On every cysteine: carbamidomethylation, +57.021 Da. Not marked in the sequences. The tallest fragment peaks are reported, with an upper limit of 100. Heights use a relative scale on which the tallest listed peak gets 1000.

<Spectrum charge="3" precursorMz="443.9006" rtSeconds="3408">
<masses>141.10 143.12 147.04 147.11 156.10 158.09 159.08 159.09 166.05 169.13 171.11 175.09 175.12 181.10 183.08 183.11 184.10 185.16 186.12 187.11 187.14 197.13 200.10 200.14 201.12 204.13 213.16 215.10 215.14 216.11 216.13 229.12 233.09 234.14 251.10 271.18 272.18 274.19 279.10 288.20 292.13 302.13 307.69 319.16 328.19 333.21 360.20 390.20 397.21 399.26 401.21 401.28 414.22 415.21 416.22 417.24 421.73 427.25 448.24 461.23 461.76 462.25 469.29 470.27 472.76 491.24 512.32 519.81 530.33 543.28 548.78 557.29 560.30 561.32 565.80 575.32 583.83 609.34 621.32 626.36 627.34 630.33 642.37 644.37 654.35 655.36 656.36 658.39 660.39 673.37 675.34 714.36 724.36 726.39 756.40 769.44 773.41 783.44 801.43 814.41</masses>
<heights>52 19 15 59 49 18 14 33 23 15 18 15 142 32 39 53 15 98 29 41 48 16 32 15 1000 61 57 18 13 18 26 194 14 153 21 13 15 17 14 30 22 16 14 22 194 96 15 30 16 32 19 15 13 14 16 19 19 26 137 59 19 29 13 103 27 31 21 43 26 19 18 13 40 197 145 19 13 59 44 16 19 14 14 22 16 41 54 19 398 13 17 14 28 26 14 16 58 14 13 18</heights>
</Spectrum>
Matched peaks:
- 158.09: y1-NH3
- 159.09: Imm-W
- 175.12: y1
- 183.08: b2-NH3
- 200.10: b2
- 328.19: b5++
- 416.22: y6++
- 417.24: y3
- 472.76: y7++
- 557.29: y8-NH3++
- 565.80: y8++
- 621.32: y9-NH3++
- 655.36: b5
- 675.34: y5
- 814.41: y6-NH3
Candidate sequences: {"AQWLREELER": "high, 98%"}
Modified residues: none | Formula: C58H92N18O18 | Error: -2.8 ppm | Backbone bonds with an ion: 6 of 9 | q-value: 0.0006 | Measured neutral mass: 1328.680 Da
Likely also present: LGKEDLLVAADGK, 3+, precursor 443.59. Ions: y1 147.11, b2 171.11, y2 204.13, y3 319.16, y4 390.20, y5 461.23, y6 560.30, b6 656.36, b7 769.44

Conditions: The specimen is from Cupriavidus metallidurans CH34. Cupriavidus metallidurans CH34 and its plasmid-free derivative AE104 were challenged with a toxic metal mix or starved of metals with EDTA and compared with untreated controls. Label-free bottom-up proteomics measured the proteome changes after 3 hours (1.5 cell duplications), in soluble and membrane fractions. Experimental condition: medium: Tris-buffered mineral salt medium with sodium gluconate. Digested with trypsin. For these measurements the instrument was Orbitrap Exploris 480 and fragmentation was done by HCD.